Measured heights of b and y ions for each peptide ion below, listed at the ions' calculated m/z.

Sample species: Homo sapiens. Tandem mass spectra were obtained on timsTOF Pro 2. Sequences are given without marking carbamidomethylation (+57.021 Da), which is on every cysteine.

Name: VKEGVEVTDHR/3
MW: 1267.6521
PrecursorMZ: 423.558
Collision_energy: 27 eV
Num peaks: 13
312.1779 74 y2
357.2133 75 b3
427.2048 50 y3
428.2196 50 y7++
528.2525 100 y4
585.2991 46 y10++
627.3209 67 y5
642.3457 38 b6
741.4141 36 b7
756.3635 41 y6
855.4319 18 y7
912.4534 17 y8
1041.4960 43 y9

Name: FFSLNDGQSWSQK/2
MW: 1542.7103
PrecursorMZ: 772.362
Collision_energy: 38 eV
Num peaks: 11
295.1441 80 b2
362.2034 44 y3
382.1761 83 b3
609.3031 89 b5
635.3148 56 y5
724.3301 88 b6
820.3948 100 y7
909.4101 40 b8
1049.4647 74 y9
1162.5487 59 y10
1249.5808 66 y11

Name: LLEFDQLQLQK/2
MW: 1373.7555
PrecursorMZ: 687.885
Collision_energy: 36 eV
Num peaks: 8
227.1754 45 b2
388.2554 51 y3
516.3140 46 y4
746.3719 58 b6
757.4567 26 y6
872.4836 100 y7
1019.5520 33 y8
1148.5946 68 y9

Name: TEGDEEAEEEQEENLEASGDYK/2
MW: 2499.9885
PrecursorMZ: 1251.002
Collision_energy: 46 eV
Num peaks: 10
482.2245 100 y4
569.2566 25 y5
640.2937 54 y6
732.2682 88 b7
769.3363 35 y7
882.4203 80 y8
990.3535 70 b9
996.4633 60 y9
1119.3960 83 b10
1382.6071 60 y12

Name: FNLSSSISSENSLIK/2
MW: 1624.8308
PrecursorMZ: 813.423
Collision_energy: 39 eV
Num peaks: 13
260.1969 75 y2
262.1186 73 b2
375.2027 84 b3
462.2347 50 b4
574.3559 26 y5
703.3985 100 y6
749.3828 58 b7
790.4305 22 y7
877.4625 87 y8
990.5466 53 y9
1077.5786 86 y10
1164.6106 24 y11
1251.6427 52 y12

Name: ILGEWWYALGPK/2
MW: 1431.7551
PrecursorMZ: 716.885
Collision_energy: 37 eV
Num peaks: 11
284.1969 39 b3
301.1870 68 y3
413.2395 70 b4
414.2711 31 y4
485.3082 63 y5
599.3188 60 b5
648.3715 100 y6
834.4509 46 y7
1020.5302 21 y8
1149.5728 9 y9
1206.5942 89 y10

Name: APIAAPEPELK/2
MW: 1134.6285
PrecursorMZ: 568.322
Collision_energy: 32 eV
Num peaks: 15
260.1969 23 y2
282.1812 24 b3
353.2183 28 b4
389.2395 13 y3
424.2554 38 b5
486.2922 97 y4
521.3082 15 b6
615.3348 20 y5
650.3508 31 b7
712.3876 100 y6
783.4247 34 y7
854.4618 41 y8
876.4462 20 b9
967.5459 17 y9
989.5302 19 b10

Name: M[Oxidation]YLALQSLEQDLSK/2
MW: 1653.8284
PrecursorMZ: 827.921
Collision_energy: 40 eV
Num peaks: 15
311.1060 68 b2
424.1901 100 b3
462.2558 12 y4
495.2272 12 b4
590.3144 52 y5
608.3112 61 b5
719.3570 52 y6
736.3698 23 b6
823.4019 64 b7
832.4411 46 y7
919.4731 63 y8
1047.5317 42 y9
1160.6157 59 y10
1231.6528 34 y11
1344.7369 34 y12

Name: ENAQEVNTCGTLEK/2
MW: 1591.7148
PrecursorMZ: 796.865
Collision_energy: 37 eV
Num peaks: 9
547.3086 94 y5
671.2995 100 b6
707.3392 70 y6
785.3424 92 b7
922.4299 100 y8
1021.4983 77 y9
1103.4423 59 b10
1150.5409 55 y10
1278.5995 43 y11